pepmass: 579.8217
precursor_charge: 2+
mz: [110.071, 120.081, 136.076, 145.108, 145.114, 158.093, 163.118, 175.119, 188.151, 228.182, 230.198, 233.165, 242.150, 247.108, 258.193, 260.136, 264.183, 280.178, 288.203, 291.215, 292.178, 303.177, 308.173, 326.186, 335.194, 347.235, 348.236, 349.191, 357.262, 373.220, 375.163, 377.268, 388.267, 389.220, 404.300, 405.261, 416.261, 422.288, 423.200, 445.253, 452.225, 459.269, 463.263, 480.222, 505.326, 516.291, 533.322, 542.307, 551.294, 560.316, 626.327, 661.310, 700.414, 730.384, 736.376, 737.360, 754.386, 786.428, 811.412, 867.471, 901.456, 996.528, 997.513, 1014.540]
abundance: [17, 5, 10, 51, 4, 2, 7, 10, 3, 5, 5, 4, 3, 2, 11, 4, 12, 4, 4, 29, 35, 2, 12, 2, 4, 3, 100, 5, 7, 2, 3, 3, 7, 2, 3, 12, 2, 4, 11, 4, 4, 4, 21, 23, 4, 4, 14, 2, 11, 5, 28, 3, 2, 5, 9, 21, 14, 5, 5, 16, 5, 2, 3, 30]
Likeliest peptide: (itraq4)-FIQYDGK(itraq4)
Estimated probability: 99%
Molecular formula: C49[13C]6H83N11[15N]2O14
Mass error: -3.1 ppm
Cleavages seen: 6 of 6
Protein: EF-hand domain-containing family member C2 (Efhc2, Q9D485)
Position in protein: 222-228
Protein's organism: Mus musculus
Precursor neutral mass: 1157.629 Da
Ions assigned: y1 = 291.215, y2 = 348.236, y3 = 463.263, y4 = 626.327, y5 = 754.386, y6 = 867.471, b1 = 292.178, b2 = 405.261, b3 = 533.322, b5 = 811.412, y3-H2O = 445.253, y5-H2O = 736.376, y5-NH3 = 737.360, b3-NH3 = 516.291, a1 = 264.183, a2 = 377.268, a3 = 505.326, internal-IQ = 242.150, F immonium = 120.081, Y immonium = 136.076, cleaved tag = 145.108

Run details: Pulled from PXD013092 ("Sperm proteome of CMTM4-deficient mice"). The sample was sourced from Mus musculus. Sample details: material: sperm; itraq mix: Cmtm4 knockout and wild type. Enzyme: trypsin. Spectra from Q Exactive.